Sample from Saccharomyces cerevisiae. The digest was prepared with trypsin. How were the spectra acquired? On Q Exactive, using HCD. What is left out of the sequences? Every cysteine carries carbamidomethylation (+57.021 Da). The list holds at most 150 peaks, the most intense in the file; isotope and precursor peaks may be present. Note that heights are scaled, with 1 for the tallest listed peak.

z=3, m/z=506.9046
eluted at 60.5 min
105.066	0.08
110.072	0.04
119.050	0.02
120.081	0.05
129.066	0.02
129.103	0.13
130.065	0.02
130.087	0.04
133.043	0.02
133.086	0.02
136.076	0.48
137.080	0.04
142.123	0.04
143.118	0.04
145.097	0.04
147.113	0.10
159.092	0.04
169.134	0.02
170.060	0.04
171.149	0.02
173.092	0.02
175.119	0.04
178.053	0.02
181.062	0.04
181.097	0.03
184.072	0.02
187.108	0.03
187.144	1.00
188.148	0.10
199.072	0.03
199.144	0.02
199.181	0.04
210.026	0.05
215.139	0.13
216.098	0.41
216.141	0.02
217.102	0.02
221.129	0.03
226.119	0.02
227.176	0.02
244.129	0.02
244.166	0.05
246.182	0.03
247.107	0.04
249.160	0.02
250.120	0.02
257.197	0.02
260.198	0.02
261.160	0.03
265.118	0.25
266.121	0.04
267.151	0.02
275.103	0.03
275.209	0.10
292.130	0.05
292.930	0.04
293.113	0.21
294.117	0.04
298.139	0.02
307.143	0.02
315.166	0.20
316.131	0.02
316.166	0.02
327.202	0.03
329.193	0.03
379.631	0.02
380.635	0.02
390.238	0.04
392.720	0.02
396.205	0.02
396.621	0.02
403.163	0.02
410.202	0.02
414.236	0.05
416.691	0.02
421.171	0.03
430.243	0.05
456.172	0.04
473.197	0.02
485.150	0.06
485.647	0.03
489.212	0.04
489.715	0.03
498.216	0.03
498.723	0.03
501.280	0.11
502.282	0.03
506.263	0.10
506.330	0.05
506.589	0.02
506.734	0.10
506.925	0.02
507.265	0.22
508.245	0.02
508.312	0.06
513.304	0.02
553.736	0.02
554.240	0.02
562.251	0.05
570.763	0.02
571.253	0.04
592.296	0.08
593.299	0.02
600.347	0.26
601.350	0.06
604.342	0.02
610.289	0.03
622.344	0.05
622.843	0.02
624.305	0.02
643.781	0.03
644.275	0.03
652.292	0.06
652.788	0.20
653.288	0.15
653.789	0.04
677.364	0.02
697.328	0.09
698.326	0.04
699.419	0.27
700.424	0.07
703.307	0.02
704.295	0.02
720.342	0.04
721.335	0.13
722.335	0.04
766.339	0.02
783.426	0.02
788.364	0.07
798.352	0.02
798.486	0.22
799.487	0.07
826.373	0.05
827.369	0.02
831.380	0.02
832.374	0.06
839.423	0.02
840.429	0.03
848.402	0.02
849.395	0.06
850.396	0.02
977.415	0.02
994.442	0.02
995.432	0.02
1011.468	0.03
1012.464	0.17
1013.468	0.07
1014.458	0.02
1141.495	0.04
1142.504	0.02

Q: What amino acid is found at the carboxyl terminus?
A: Lysine (K)

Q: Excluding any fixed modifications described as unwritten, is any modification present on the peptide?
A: Yes. Present: deamidation on N9.

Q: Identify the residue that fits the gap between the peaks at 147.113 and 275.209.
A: The residue mass of lysine (K) is 128.095, which matches the gap of 128.096.

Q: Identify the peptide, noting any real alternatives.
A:
1. TIYEYQESN(deam)DKK, very likely, 95%

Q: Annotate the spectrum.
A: 147.11 [y1], 275.21 [y2], 390.24 [y3], 592.30 [y5], 721.34 [y6], 849.40 [y7], 1012.46 [y8], 1141.50 [y9], 571.25 [y9(2+)], 652.79 [y10(2+)], 215.14 [b2], 1014.46 [b8], 129.10 [y1-H2O], 130.09 [y1-NH3], 257.20 [y2-H2O], 187.11 [y3-NH3(2+)], 244.13 [y4-H2O(2+)], 831.38 [y7-H2O], 832.37 [y7-NH3], 416.69 [y7-NH3(2+)], 994.44 [y8-H2O], 995.43 [y8-NH3], 498.22 [y8-NH3(2+)], 562.25 [y9-H2O(2+)], 643.78 [y10-H2O(2+)], 644.28 [y10-NH3(2+)], 652.29 [b5-H2O], 187.14 [a2], 265.12 [internal YE-CO], 275.10 [internal YE-H2O], 292.13 [internal YQ], 293.11 [internal YE], 403.16 [internal EYQ-H2O], 421.17 [internal EYQ], 136.08 [imm. Y], 137.08 [imm. Y iso1], 188.15 [a2 iso1], 216.14 [b2 iso1], 266.12 [internal YE-CO iso1], 294.12 [internal YE iso1], 593.30 [y5 iso1], 653.29 [y10(2+) iso1], 653.79 [y10(2+) iso2], 722.34 [y6 iso1], 850.40 [y7 iso1], 1013.47 [y8 iso1], 1142.50 [y9 iso1]

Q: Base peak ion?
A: m/z: 187.144 | Ion: a2 | Description: the first 2 residues (TI), charge 1+, minus CO

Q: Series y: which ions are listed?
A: y1, y2, y3, y5, y6, y7, y8, y9 and y10.

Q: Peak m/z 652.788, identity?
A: The annotation at m/z 652.788 is y10(2+), which stands for the last 10 residues (YEYQESNDKK), charge 2+.

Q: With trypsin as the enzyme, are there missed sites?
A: 1, on the C-terminal side of K11.